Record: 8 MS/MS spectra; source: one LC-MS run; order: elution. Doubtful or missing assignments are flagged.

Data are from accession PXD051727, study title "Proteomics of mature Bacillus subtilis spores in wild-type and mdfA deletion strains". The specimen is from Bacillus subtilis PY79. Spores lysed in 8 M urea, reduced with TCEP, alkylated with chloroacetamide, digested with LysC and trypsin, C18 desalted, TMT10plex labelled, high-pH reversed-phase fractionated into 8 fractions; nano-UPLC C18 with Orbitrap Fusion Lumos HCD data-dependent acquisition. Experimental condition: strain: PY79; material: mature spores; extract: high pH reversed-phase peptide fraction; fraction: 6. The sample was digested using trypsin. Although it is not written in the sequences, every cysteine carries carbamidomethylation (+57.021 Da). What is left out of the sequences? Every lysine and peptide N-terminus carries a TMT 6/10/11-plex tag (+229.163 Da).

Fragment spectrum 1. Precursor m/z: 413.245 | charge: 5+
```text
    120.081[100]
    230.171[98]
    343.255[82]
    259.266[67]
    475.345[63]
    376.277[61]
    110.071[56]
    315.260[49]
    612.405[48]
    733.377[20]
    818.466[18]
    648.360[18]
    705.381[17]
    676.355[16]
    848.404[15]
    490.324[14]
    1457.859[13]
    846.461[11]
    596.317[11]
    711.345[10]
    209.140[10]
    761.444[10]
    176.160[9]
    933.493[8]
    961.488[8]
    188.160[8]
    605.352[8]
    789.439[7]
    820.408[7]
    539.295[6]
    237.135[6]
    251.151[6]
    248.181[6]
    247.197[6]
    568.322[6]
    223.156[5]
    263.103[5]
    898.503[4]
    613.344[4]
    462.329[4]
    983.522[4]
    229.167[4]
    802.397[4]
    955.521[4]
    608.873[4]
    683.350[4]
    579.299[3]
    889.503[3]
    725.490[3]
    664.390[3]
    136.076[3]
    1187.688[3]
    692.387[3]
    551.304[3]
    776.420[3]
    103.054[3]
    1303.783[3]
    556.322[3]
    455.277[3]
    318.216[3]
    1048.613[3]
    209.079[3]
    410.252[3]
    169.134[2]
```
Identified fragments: {"immonium F": 120.08, "whole tag": 230.17, "b1": 343.26, "y2": 475.35, "y1": 376.28, "immonium H": 110.07, "a1": 315.26, "y3": 612.41, "internal PVRGEH": 676.36, "b2": 490.32, "y11": 1457.86, "internal HV-28": 209.14, "b3": 605.35, "internal PVRGE": 539.30, "internal HV": 237.14, "internal HL": 251.15, "internal HL-28": 223.16, "internal FN[Deamidated]": 263.10, "a2": 462.33, "y4": 725.49, "y8-17": 1187.69, "y9": 1303.78, "y7": 1048.61, "internal GPVR": 410.25}
Leading candidate: LFN[Deamidated]GPVRGEHLHVK
Reliability: fairly high

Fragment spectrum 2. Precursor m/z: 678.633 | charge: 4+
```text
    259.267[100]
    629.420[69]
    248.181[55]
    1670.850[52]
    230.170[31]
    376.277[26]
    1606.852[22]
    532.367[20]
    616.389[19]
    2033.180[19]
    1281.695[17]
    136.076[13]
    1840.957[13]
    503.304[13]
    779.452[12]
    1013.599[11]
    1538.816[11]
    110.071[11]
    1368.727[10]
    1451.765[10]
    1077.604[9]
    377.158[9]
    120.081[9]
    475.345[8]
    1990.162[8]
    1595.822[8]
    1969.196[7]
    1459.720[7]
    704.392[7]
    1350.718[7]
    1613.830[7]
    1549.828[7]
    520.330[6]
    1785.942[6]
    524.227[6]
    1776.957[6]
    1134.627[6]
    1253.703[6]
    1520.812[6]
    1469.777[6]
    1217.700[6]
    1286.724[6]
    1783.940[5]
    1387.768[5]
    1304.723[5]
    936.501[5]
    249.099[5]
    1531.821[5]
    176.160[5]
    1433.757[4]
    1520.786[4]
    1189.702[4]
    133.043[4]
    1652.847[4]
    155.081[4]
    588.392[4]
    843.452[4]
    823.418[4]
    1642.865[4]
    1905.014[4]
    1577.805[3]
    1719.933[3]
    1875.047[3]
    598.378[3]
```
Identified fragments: {"y4": 629.42, "b12": 1670.85, "whole tag": 230.17, "y1": 376.28, "b12-64": 1606.85, "y3": 532.37, "b7": 1281.70, "b14": 1840.96, "b8": 1368.73, "b9-18": 1451.77, "b5": 1077.60, "immonium F": 120.08, "y2": 475.35, "b11-18": 1595.82, "b8-18": 1350.72, "b11": 1613.83, "b11-64": 1549.83, "b14-64": 1776.96, "b6": 1134.63, "a7": 1253.70, "b9": 1469.78, "b7-64": 1217.70, "b13": 1783.94, "b8-64": 1304.72, "b12-18": 1652.85, "a12": 1642.87, "b16-64": 1905.01, "b13-64": 1719.93}
Leading candidate: KVM[Oxidation]EDGFSTSGGLGAGLPGVK at M+1
Reliability: high

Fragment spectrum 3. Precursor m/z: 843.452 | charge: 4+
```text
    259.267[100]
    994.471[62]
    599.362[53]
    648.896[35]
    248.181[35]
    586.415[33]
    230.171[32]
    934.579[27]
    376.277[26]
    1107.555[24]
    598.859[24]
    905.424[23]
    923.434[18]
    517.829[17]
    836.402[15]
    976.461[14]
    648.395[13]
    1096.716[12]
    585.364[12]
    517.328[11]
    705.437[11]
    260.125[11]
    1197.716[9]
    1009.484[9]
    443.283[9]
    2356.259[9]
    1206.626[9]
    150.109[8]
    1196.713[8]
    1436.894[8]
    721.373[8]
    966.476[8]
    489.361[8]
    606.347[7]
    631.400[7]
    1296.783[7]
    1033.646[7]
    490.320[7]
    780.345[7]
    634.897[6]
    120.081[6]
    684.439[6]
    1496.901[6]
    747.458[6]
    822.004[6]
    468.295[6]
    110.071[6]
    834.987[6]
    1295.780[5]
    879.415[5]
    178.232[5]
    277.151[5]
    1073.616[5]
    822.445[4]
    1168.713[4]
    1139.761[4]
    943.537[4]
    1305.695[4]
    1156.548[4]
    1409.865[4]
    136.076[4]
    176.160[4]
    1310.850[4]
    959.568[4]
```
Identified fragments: {"b7": 994.47, "y3": 586.42, "whole tag": 230.17, "y1": 376.28, "b8": 1107.56, "b6-18": 905.42, "b6": 923.43, "b5": 836.40, "b7-18": 976.46, "b2": 443.28, "b4": 721.37, "a7": 966.48, "y2": 489.36, "b3": 606.35, "immonium H": 110.07, "y8": 1073.62, "immonium Y": 136.08, "y7": 959.57}
Leading candidate: NVYDDSAIIVPAGTWHN[Deamidated]VINTGNTPLK at M+2
Reliability: medium
Could also be: NVYDDSAIIVPAGTWHNVINTGNTPLK at M+3 (very low)

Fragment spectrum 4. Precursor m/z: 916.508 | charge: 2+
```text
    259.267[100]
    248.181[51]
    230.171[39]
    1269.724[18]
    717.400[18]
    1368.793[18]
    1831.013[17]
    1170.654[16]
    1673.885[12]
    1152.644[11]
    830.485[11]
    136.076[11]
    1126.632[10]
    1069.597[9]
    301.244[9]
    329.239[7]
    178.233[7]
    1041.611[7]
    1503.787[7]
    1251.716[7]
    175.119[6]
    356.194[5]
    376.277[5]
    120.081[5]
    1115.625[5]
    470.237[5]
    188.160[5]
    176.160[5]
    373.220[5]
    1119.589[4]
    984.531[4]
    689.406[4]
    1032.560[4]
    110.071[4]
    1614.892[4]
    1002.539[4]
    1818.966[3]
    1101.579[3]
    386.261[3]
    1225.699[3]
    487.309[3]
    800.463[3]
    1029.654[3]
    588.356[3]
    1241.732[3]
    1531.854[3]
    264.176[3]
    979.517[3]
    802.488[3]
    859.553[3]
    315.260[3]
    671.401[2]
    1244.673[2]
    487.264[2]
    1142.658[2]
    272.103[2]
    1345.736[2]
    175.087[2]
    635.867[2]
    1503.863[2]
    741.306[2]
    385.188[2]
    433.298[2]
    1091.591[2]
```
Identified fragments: {"whole tag": 230.17, "b5": 717.40, "b6": 830.49, "a1": 301.24, "b1": 329.24, "y13": 1503.79, "y1": 175.12, "y3-17": 356.19, "y9": 1115.63, "y4-17": 470.24, "y3": 373.22, "b8": 1119.59, "y8-18": 984.53, "a5": 689.41, "b7": 1032.56, "y8": 1002.54, "b8-18": 1101.58, "b2": 386.26, "b3": 487.31, "y7": 800.46, "b4": 588.36, "a6": 802.49, "y10": 1244.67, "y4": 487.26, "a8": 1091.59}
Leading candidate: VGTTEIW[Oxidation]SIINPTR
Reliability: fairly high

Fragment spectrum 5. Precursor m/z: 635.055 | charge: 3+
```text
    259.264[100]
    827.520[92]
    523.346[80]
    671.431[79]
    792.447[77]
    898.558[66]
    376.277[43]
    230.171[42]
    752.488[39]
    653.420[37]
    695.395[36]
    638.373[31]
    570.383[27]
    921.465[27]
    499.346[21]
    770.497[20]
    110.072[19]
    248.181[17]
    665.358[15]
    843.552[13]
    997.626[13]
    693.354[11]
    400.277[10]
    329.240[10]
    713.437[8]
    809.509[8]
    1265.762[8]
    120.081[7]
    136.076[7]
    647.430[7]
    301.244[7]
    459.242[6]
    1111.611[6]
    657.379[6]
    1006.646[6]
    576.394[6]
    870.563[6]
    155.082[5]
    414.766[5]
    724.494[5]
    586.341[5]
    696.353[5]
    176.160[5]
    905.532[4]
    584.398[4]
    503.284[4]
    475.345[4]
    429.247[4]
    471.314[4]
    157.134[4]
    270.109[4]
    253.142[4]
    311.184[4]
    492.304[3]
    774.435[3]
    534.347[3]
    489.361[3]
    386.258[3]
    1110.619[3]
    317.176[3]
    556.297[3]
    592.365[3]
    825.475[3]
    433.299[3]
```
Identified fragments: {"b7": 827.52, "y2": 523.35, "b5": 671.43, "y5": 792.45, "b8": 898.56, "y1": 376.28, "whole tag": 230.17, "b6-18": 752.49, "b5-18": 653.42, "y4": 695.40, "y3": 638.37, "b4": 570.38, "b3": 499.35, "b6": 770.50, "b9": 997.63, "b2": 400.28, "b1": 329.24, "b7-18": 809.51, "immonium F": 120.08, "a1": 301.24, "a8": 870.56, "internal PG": 155.08, "y6": 905.53, "internal PGN[Deamidated]": 270.11}
Leading candidate: VAVATVGAVLPGN[Deamidated]FK at M+1
Reliability: fairly high

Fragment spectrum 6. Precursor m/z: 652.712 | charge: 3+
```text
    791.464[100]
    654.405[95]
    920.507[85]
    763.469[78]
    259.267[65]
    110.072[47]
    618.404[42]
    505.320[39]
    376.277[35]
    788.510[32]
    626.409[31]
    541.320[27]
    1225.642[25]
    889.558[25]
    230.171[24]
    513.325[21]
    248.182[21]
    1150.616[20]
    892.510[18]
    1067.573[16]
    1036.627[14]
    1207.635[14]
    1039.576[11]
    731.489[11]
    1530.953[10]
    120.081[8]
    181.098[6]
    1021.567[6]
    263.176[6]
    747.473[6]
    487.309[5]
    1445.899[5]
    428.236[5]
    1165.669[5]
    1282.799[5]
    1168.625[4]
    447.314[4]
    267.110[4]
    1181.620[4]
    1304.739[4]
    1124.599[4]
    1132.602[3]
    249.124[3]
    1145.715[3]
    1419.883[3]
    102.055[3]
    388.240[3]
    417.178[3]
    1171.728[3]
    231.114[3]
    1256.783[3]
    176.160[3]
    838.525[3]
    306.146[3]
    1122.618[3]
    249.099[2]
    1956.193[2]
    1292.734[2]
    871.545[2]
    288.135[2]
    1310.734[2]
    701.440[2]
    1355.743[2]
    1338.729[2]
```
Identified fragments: {"b5": 791.46, "b4": 654.41, "b6": 920.51, "a5": 763.47, "immonium H": 110.07, "y3": 618.40, "y2": 505.32, "y1": 376.28, "y5": 788.51, "a4": 626.41, "b3": 541.32, "b9": 1225.64, "y6": 889.56, "whole tag": 230.17, "a3": 513.33, "b8-18": 1150.62, "a6": 892.51, "b7": 1067.57, "y7": 1036.63, "b9-18": 1207.64, "a7": 1039.58, "y4": 731.49, "immonium F": 120.08, "y2-18": 487.31, "b2": 428.24, "y8": 1165.67, "b8": 1168.63, "internal HE": 267.11, "internal FT": 249.12, "immonium E": 102.06, "internal FT-18": 231.11, "internal FTG": 306.15, "internal HE-18": 249.10, "y6-18": 871.55, "internal FTG-18": 288.14, "a10": 1310.73, "b10": 1338.73}
Leading candidate: Q[Ammonia-loss]SIIHEFTGLLEK
Reliability: medium

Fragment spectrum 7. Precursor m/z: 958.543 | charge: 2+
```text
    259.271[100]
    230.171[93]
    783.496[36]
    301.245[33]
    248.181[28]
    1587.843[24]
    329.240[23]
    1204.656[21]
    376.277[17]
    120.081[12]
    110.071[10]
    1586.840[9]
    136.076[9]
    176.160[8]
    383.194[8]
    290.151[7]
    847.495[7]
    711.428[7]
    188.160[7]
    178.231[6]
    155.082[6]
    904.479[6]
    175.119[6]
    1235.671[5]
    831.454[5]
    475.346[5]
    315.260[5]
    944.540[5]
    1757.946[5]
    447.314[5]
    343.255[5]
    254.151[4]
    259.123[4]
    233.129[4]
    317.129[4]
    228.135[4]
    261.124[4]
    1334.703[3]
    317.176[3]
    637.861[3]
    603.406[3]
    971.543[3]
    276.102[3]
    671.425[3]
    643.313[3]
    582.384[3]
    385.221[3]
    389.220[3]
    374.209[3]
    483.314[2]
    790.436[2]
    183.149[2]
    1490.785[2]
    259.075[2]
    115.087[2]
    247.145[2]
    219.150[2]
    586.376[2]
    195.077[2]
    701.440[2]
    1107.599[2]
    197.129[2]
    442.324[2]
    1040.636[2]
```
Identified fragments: {"whole tag": 230.17, "a1": 301.25, "y14 isotope": 1587.84, "b1": 329.24, "y10": 1204.66, "y14": 1586.84, "immonium Y": 136.08, "internal PGVE": 383.19, "b5": 711.43, "y1": 175.12, "y7": 831.45, "y8": 944.54, "internal PGV": 254.15, "internal CGV": 317.13, "b7": 971.54, "y6": 671.43, "internal PGVEPY": 643.31, "b4": 582.38, "y3-17": 385.22, "internal PYI": 374.21, "b3": 483.31, "y9": 1107.60}
Leading candidate: VPGVEPYICGVINLR at M+1
Reliability: high

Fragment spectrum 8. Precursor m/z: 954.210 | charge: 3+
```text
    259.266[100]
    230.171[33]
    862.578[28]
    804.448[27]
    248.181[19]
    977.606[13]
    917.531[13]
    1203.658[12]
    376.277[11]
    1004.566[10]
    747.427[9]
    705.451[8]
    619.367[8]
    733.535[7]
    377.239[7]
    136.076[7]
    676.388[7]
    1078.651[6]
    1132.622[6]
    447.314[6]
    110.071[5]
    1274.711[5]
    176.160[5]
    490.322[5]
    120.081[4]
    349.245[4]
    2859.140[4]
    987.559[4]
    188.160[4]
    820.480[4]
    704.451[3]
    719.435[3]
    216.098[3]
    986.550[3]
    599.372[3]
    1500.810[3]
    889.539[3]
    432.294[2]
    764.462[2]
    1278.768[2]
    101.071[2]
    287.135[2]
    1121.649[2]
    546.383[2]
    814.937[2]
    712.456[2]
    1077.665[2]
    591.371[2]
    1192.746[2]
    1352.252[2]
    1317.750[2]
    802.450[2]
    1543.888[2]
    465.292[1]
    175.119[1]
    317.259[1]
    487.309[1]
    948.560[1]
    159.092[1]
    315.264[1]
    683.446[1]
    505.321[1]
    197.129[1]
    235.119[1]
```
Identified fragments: {"whole tag": 230.17, "y3": 862.58, "b6": 804.45, "y4": 977.61, "b7": 917.53, "b10": 1203.66, "y1": 376.28, "b8": 1004.57, "b5": 747.43, "b3": 619.37, "y2": 733.54, "b1": 377.24, "immonium Y": 136.08, "b4": 676.39, "y5": 1078.65, "b9": 1132.62, "b2": 490.32, "immonium F": 120.08, "a1": 349.25, "b8-18 isotope": 987.56, "a5": 719.44, "internal SQ": 216.10, "b8-18": 986.55, "a7": 889.54, "y7": 1278.77, "immonium Q": 101.07, "internal SQA": 287.14, "a3": 591.37, "internal EK": 487.31}
Leading candidate: FLEGAGLSQAITYSLTN[Deamidated]EKK at M+2
Reliability: fairly high